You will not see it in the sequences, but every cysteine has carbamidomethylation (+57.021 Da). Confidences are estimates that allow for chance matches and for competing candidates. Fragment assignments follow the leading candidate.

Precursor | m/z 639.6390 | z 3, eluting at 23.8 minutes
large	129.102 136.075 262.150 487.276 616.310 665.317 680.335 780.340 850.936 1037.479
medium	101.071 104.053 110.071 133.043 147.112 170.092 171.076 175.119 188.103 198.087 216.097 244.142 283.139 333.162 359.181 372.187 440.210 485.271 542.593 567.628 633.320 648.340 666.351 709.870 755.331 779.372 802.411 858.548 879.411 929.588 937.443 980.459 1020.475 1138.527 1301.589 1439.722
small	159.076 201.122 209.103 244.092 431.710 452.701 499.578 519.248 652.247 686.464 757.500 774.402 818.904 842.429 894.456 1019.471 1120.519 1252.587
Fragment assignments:
m/z 147.112: y1
m/z 665.317: y4
m/z 333.162: y4++
m/z 780.340: y5
m/z 879.411: y6
m/z 440.210: y6++
m/z 980.459: y7
m/z 1037.479: y8
m/z 519.248: y8++
m/z 1138.527: y9
m/z 1301.589: y10
m/z 372.187: b4
m/z 485.271: b5
m/z 616.310: b6
m/z 779.372: b7
m/z 937.443: b9
m/z 1252.587: b12
m/z 129.102: y1-H2O
m/z 487.276: y3-H2O
m/z 1019.471: y8-H2O
m/z 431.710: b8-H2O++
m/z 1020.475: b10-H2O
m/z 159.076: int. TG
m/z 201.122: int. TV
m/z 244.092: int. GAD
m/z 359.181: int. W(ox)R
m/z 104.053: imm. M
m/z 133.043: imm. C(cam)
m/z 136.075: imm. Y
Peptide call: KGADIMYTGTVDCW(ox)RK (0.75)

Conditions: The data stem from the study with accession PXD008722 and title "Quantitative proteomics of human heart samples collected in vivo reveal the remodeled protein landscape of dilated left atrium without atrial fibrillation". Sample origin: Homo sapiens. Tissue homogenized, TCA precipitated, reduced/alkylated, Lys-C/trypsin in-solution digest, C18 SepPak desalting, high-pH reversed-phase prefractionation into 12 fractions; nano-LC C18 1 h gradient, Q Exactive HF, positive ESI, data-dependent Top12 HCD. The sample: material: right atrium biopsy; clinical group: mitral valve regurgitation; fraction: 11. The sample was digested using trypsin. For these spectra the fragmentation method was HCD.